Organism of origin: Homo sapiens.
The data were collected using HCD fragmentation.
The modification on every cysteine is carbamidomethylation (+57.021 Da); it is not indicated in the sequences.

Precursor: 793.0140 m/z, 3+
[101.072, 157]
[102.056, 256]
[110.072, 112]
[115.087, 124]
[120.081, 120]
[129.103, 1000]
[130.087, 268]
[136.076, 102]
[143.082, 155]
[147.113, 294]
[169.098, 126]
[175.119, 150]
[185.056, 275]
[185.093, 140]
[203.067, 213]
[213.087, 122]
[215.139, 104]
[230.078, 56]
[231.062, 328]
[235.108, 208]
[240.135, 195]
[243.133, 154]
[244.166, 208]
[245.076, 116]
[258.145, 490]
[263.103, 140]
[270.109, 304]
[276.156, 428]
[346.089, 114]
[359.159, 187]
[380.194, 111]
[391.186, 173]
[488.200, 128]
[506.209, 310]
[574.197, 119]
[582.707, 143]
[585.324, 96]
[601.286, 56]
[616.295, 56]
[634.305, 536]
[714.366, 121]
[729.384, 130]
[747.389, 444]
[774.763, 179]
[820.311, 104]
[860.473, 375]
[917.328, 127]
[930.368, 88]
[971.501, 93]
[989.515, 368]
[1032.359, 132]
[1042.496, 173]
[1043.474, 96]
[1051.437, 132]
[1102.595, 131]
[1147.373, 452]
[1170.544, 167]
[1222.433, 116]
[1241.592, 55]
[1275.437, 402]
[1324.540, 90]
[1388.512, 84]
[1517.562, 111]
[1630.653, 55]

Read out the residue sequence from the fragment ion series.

The neutral mass of the precursor (m/z 793.0140, 3+) is 2376.020 Da.

The y ions, taken from the C-terminus, build up from water plus a proton (19.018):
y1 147.113: +128.095 = K
y2 276.156: +129.043 = E
y3 391.186: +115.030 = D
y4 506.209: +115.023 = D
y5 634.305: +128.096 = K
y6 747.389: +113.084 = L/I
y7 860.473: +113.084 = L/I
y8 989.515: +129.042 = E
y9 1102.595: +113.080 = L/I
Difference between MH+ and the last y ion: 1274.43 = a gap (residues unknown)

Stepping through the b ions from the N-terminus, beginning from a proton (1.007):
b2 231.062: +230.055 = tentatively D + D
b3 346.089: +115.027 = D
b 917.328: +571.239 = a gap (residues unknown)
b 1032.359: +115.031 = D
b 1147.373: +115.014 = D
b 1275.437: +128.064 = Q
b 1388.512: +113.075 = L/I
b 1517.562: +129.050 = E
b 1630.653: +113.091 = L/I

From these steps alone: [gap 230.055]D[gap 571.239]DDQLELLKDDEK. Mass does not tell L from I, so L stands for either.

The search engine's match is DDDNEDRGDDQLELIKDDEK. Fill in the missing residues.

230.055 = DD (calculated 230.054)
571.239 = NEDRG (calculated 571.235)
Total: 2376.020 Da calculated, 2376.020 Da from the precursor.

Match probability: 0.99
Ion assignments: 101.072 [imm. Q], 102.056 [imm. E], 129.103 [y1-H2O], 130.087 [y1-NH3], 147.113 [y1], 203.067 [a2], 215.139 [LE-CO internal], 230.078 [DN internal], 231.062 [b2], 243.133 [LE internal], 245.076 [ED internal], 258.145 [y2-H2O], 276.156 [y2], 346.089 [b3], 359.159 [KDD internal], 391.186 [y3], 488.200 [y4-H2O], 506.209 [y4], 574.197 [b10²⁺], 616.295 [y5-H2O], 634.305 [y5], 729.384 [y6-H2O], 747.389 [y6], 860.473 [y7], 917.328 [b8], 971.501 [y8-H2O], 989.515 [y8], 1032.359 [b9], 1051.437 [b18²⁺], 1102.595 [y9], 1147.373 [b10], 1275.437 [b11], 1388.512 [b12], 1517.562 [b13], 1630.653 [b14]